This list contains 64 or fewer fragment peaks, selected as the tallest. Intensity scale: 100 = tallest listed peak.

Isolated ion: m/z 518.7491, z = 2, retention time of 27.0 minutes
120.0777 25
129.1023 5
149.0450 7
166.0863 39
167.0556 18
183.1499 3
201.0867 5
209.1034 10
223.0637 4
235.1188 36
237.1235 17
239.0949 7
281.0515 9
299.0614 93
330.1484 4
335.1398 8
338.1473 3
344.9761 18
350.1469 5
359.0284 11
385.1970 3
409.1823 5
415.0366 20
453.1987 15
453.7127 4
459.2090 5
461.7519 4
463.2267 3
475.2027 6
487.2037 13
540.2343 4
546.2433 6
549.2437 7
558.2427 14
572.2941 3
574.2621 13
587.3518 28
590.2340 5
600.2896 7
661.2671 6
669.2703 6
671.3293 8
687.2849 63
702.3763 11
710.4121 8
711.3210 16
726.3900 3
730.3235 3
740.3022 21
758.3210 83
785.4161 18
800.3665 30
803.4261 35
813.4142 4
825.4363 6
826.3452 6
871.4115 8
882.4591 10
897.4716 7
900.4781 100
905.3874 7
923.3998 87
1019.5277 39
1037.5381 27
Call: IPDHHAEAF 0.99
Molecular formula: C47H65N13O14; Precursor error: +6.0 ppm; Cleavages seen: 8 of 8; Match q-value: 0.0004; Source protein: GPI alpha-1,6-mannosyltransferase 2 (PIGV, Q9NUD9); Location: 33-41; Organism: Homo sapiens; Observed mass: 1035.484 Da
Peak assignments: 166.0863 -> y1 +F, 237.1235 -> y2 +A, 574.2621 -> y5 +HAE, 711.3210 -> y6 +H, 826.3452 -> y7 +D, 923.3998 -> y8 +P, 463.2267 -> b4, 600.2896 -> b5 +H, 671.3293 -> b6 +A, 800.3665 -> b7 +E, 871.4115 -> b8 +A, 905.3874 -> y8-H2O, 453.1987 -> y8-H2O++, 183.1499 -> a2, 572.2941 -> a5, 338.1473 -> internal HAE, 350.1469 -> internal PDH, 409.1823 -> internal HAEA, 475.2027 -> internal HHAE, 487.2037 -> internal PDHH, 558.2427 -> internal PDHHA, 687.2849 -> internal PDHHAE
Likely also present: HPTDERVAL (2+), giving 235.1188 -> b2, 587.3518 -> y5, 702.3763 -> y6, 803.4261 -> y7, 900.4781 -> y8

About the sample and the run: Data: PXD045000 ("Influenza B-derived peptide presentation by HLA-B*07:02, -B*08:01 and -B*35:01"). organism=Homo sapiens. Experimental condition: strain: C1R.B*35:01; material: B-lymphoblastoid cells; genotype: transfected with HLA-B*35:01; treatment: uninfected; extract: HLA class I peptides immunopurified with W6/32 antibody; fraction: pool 2. Protease treatment was omitted before the peptides were measured. Acquisition instrument: Q Exactive.